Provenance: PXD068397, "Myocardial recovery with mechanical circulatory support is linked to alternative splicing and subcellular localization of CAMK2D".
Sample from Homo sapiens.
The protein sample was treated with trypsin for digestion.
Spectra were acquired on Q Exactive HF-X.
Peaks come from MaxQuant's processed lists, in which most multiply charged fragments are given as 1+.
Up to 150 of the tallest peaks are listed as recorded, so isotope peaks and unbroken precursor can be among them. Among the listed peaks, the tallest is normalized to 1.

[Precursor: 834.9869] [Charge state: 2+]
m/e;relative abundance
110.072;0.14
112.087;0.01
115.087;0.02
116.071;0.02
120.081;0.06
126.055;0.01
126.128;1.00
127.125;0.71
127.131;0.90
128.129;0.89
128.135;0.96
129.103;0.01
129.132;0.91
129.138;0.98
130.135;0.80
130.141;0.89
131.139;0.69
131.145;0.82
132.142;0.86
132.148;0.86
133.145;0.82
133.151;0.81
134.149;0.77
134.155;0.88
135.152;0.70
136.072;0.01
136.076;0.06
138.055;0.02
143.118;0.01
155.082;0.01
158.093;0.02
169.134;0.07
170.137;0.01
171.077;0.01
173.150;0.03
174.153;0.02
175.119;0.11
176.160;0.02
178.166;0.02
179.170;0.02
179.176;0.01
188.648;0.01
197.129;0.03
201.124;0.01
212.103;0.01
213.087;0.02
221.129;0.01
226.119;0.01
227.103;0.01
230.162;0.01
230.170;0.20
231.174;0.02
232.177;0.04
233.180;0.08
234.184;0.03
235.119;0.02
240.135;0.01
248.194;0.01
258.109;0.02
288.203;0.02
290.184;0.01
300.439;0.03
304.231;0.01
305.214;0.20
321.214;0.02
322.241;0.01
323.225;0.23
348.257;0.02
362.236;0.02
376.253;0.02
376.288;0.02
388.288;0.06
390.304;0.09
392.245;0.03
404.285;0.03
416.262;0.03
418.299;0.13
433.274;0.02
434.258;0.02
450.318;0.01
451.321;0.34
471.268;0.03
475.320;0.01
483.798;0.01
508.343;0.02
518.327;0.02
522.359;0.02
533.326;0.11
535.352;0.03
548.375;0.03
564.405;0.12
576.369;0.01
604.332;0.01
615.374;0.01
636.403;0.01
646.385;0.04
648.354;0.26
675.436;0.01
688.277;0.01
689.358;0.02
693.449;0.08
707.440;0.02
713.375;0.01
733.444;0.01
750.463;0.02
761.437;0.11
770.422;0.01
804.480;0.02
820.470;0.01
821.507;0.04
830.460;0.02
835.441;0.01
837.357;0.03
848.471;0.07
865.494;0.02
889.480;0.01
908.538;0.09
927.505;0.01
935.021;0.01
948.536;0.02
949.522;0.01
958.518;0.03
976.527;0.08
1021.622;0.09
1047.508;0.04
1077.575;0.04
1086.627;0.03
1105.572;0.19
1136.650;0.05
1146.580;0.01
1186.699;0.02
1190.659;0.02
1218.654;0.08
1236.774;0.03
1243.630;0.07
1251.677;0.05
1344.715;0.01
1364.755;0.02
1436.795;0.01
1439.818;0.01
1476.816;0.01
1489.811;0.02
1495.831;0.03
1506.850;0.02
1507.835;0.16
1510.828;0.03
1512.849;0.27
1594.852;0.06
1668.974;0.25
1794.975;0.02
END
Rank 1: (+304.21)-IDDLSQEIK(+304.21), probability 0.99
Modifications: a TMTpro tag on the N-terminus and a TMTpro tag on K9 | Calculated monoisotopic mass: 1667.9591 Da | Mass error: +0.1 ppm | Intensity explained: 85% | Precursor neutral mass: 1667.959 Da | Residues the ladder does not order: none
Explained peaks: 126.128 tag reporter, 127.125 tag reporter, 127.131 tag reporter, 128.129 tag reporter, 128.135 tag reporter, 129.132 tag reporter, 129.138 tag reporter, 130.135 tag reporter, 130.141 tag reporter, 131.139 tag reporter, 131.145 tag reporter, 132.142 tag reporter, 132.148 tag reporter, 133.145 tag reporter, 133.151 tag reporter, 134.149 tag reporter, 134.155 tag reporter, 135.152 tag reporter, 305.214 tag ion, 390.304 a1+, 418.299 b1+, 451.321 y1+, 533.326 b2+, 564.405 y2+, 648.354 b3+, 675.436 y3-H2O+, 693.449 y3+, 733.444 a4+, 761.437 b4+, 804.480 y4-NH3+, 820.470 a5+, 821.507 y4+, 830.460 b5-H2O+, 848.471 b5+, 908.538 y5+, 948.536 a6+, 958.518 b6-H2O+, 976.527 b6+, 1021.622 y6+, 1077.575 a7+, 1105.572 b7+, 1136.650 y7+, 1190.659 a8+, 1218.654 b8+, 1251.677 y8+, 1668.974 precursor+